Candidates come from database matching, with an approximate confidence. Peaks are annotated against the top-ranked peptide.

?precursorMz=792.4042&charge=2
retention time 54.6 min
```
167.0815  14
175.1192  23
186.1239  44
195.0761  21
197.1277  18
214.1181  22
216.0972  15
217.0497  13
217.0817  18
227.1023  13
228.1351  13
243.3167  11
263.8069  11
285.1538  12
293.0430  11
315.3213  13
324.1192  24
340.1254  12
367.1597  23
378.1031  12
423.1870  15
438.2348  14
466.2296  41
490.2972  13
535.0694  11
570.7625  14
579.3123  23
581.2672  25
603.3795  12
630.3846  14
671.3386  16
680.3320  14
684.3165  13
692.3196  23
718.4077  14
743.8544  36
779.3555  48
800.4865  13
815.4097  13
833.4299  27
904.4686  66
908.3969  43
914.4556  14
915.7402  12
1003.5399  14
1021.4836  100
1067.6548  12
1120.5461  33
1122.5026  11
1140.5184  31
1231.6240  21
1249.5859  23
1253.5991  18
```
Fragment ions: y1 175.1192; y4 490.2972; y5 603.3795; y6 718.4077; y7 833.4299; y8 904.4686; y9 1003.5399; y11 1231.6240; b5 581.2672; b6 680.3320; y12-H2O^2 671.3386; a2 197.1277; int. NVA 285.1538
Peptide candidates: {"[Gln->pyro-Glu]-QIQNNVADDLTTIR": 0.99}
Theoretical neutral mass: 1582.7951 Da
Backbone bonds with an ion: 8 of 13
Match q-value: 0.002
Precursor neutral mass: 1582.794 Da

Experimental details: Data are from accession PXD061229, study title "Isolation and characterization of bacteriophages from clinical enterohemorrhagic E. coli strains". Phages purified on CsCl gradient, dialyzed, acetone precipitated, urea denatured, reduced/alkylated, C18 SPE cleanup, overnight trypsin digestion; nano-LC on C18 EasySpray column, 90 min gradient, DDA on Orbitrap Fusion Lumos. The enzyme used for digestion was trypsin. Instrument: Orbitrap Fusion Lumos; fragmentation: HCD.